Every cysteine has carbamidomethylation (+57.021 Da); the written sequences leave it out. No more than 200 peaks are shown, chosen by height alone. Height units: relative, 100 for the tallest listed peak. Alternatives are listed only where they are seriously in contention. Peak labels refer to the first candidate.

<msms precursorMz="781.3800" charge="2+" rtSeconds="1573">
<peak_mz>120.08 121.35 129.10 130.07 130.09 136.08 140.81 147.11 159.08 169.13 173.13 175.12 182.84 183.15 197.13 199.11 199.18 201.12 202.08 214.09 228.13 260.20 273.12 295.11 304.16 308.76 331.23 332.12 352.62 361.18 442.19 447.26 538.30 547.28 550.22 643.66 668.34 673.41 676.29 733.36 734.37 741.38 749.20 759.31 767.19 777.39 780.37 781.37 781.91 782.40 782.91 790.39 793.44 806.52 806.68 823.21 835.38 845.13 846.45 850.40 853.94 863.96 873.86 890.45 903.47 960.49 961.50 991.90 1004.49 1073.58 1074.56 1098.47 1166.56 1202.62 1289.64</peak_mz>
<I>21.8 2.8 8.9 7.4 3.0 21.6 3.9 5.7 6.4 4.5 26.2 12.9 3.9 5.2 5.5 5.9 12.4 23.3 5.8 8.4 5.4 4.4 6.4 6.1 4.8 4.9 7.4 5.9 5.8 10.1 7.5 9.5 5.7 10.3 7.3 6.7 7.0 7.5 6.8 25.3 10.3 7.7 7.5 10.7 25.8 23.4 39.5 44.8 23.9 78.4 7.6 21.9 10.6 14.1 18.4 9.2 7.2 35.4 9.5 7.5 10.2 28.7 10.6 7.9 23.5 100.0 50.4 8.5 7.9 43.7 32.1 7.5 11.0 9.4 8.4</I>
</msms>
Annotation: {"175.12": "y1 +R", "304.16": "y2 +Q[+0.9840]", "361.18": "y3 +G", "547.28": "y5 +SV", "733.36": "y6 +W", "846.45": "y7 +I", "903.47": "y8 +G", "960.49": "y9 +G", "1073.58": "y10 +L", "1202.62": "y11 +E", "1289.64": "y12 +S", "159.08": "b2 +SA", "273.12": "b3 +N", "734.37": "y6 13C", "961.50": "y9 13C"}
Best candidate: SANSELGGIWSVGQ[+0.9840]R
Match confidence: 99%
Also possible: none close
PTMs: deamidation on Q14 | Formula: C66H104N20O24 | Monoisotopic mass: 1560.7532 Da | Error: -5.0 ppm | Cleavages seen: 12 of 14 | Precursor neutral mass: 1560.745 Da

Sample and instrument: Biological source: Homo sapiens. Recorded for this sample: run type: fraction series; strain: HEK293; material: cells; fraction: 13. Protease used: trypsin. Ion dissociation was performed by HCD.